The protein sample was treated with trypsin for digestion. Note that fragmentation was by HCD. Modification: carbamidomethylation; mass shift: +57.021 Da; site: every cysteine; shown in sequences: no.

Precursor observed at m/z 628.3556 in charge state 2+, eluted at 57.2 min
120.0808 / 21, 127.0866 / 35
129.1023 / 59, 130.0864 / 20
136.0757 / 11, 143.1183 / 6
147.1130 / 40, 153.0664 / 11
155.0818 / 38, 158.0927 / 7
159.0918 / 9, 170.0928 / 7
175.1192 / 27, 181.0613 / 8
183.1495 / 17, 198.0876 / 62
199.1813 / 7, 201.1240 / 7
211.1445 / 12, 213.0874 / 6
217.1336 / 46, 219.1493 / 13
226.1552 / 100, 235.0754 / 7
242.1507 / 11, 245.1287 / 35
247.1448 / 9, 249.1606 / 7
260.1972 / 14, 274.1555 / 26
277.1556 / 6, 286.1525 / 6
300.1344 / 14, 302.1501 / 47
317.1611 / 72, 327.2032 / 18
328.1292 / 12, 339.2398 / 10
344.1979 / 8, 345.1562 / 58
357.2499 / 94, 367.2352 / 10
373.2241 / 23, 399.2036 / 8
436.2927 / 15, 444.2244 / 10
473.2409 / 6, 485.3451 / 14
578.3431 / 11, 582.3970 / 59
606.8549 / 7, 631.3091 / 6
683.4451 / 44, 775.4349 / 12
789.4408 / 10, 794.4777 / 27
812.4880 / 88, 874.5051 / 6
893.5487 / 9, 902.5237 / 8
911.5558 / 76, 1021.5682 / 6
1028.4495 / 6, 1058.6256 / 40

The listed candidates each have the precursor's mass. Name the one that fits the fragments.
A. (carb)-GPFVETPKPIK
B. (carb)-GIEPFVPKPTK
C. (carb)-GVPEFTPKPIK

Which one? A, (carb)-GPFVETPKPIK. Matches (b and y ions) = 13 for A, 2 for B and 7 for C.

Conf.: 99%
Assignments: 120.0808 is imm(F) | 129.1023 is y1-H2O | 130.0864 is y1-NH3 | 147.1130 is y1 | 170.0928 is a2 | 183.1495 is internal-PI-CO | 198.0876 is b2 | 211.1445 is internal-PI | 217.1336 is internal-PF-CO | 219.1493 is internal-FV-CO | 226.1552 is internal-PK | 245.1287 is internal-PF | 247.1448 is internal-FV | 260.1972 is y2 | 317.1611 is a3 | 327.2032 is internal-TPK | 339.2398 is y3-H2O | 344.1979 is internal-PFV | 345.1562 is b3 | 357.2499 is y3 | 436.2927 is internal-PKPI | 444.2244 is b4 | 473.2409 is internal-PFVE | 485.3451 is y4 | 578.3431 is y10^2 | 582.3970 is y5 | 683.4451 is y6 | 794.4777 is y7-H2O | 812.4880 is y7 | 893.5487 is y8-H2O | 911.5558 is y8 | 1058.6256 is y9